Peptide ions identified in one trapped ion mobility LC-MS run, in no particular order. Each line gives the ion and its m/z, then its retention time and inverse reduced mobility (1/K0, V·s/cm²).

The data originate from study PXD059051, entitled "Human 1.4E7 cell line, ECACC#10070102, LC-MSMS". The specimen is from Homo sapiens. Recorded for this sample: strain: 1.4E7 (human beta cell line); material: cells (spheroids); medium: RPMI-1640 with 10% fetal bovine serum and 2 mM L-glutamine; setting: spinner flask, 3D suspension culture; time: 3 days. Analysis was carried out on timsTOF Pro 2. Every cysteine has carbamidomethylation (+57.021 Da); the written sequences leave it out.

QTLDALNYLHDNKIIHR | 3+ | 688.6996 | 29.3 min | 0.912
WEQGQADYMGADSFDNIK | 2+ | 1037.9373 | 30.6 min | 1.181
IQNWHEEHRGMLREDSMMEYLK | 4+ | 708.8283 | 25.9 min | 0.919
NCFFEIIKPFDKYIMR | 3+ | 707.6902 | 41.2 min | 0.905
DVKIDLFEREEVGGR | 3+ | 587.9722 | 29.1 min | 0.840
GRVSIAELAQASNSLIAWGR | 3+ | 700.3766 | 40.4 min | 0.958
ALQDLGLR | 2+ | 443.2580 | 22.4 min | 0.784
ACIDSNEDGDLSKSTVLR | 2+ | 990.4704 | 18.9 min | 1.127
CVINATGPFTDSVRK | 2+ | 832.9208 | 23.5 min | 1.064
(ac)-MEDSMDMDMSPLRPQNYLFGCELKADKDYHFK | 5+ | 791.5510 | 38.0 min | 0.986
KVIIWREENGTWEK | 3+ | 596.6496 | 20.4 min | 0.870
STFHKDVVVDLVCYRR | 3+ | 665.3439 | 24.7 min | 0.909
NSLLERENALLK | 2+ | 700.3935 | 25.0 min | 0.998
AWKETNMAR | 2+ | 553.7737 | 8.9 min | 0.858
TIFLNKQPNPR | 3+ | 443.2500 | 15.3 min | 0.772
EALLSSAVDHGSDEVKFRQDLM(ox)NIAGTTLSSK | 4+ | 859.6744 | 35.1 min | 1.042
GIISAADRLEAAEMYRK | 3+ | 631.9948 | 27.7 min | 0.919
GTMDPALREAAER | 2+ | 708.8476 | 14.9 min | 0.974
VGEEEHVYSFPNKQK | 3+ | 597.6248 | 13.4 min | 0.874
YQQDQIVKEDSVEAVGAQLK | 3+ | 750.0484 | 26.3 min | 1.009
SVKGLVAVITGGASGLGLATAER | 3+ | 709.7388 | 40.2 min | 1.049
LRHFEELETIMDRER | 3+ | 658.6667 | 27.7 min | 0.910
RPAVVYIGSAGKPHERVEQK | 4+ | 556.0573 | 10.0 min | 0.837
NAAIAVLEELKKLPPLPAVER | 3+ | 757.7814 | 42.0 min | 0.921
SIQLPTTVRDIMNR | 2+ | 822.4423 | 33.9 min | 1.103
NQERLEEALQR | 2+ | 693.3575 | 15.2 min | 0.982
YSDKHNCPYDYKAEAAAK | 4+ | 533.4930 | 9.1 min | 0.812
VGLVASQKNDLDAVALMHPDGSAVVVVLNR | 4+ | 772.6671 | 37.2 min | 1.024
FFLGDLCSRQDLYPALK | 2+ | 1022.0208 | 37.2 min | 1.208
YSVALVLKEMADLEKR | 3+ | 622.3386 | 40.6 min | 0.884
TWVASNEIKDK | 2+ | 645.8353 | 14.2 min | 0.954
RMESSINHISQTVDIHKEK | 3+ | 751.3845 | 13.8 min | 0.987
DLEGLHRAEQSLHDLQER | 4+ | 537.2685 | 29.2 min | 0.819
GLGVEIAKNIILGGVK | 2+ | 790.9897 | 38.1 min | 1.122
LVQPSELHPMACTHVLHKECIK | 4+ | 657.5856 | 18.3 min | 0.883
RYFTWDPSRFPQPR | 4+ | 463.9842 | 29.8 min | 0.792
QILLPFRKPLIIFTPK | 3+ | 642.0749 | 38.1 min | 0.897
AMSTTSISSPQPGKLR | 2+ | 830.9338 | 15.5 min | 1.095
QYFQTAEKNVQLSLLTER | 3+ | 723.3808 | 32.9 min | 0.962
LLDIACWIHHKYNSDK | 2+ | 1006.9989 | 32.2 min | 1.212
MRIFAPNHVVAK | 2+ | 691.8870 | 16.7 min | 0.974
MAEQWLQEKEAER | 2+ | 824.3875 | 19.7 min | 1.078
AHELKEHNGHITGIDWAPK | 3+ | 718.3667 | 16.9 min | 0.902
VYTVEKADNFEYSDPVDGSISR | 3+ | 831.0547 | 26.7 min | 0.969
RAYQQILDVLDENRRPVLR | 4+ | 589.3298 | 31.8 min | 0.846
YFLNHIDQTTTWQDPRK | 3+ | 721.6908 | 26.1 min | 0.945
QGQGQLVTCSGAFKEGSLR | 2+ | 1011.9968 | 21.0 min | 1.188
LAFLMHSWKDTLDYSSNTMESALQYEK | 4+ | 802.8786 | 39.2 min | 0.988
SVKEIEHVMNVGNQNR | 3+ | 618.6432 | 17.7 min | 0.796
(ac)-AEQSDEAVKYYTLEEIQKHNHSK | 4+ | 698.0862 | 27.7 min | 0.900
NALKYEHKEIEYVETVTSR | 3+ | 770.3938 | 23.7 min | 0.928
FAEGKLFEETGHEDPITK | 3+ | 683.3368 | 23.6 min | 0.916
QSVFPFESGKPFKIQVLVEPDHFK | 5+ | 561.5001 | 36.6 min | 0.905
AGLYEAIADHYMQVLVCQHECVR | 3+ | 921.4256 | 41.8 min | 1.097
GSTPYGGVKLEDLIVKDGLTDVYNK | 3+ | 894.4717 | 37.0 min | 1.047
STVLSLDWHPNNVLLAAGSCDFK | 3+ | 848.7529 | 39.5 min | 1.075
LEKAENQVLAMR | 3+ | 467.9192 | 17.0 min | 0.767
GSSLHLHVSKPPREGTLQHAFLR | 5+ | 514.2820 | 19.4 min | 0.858
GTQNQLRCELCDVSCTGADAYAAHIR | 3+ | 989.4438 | 29.8 min | 1.163
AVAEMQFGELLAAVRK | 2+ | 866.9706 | 39.7 min | 1.125
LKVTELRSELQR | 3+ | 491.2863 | 19.7 min | 0.771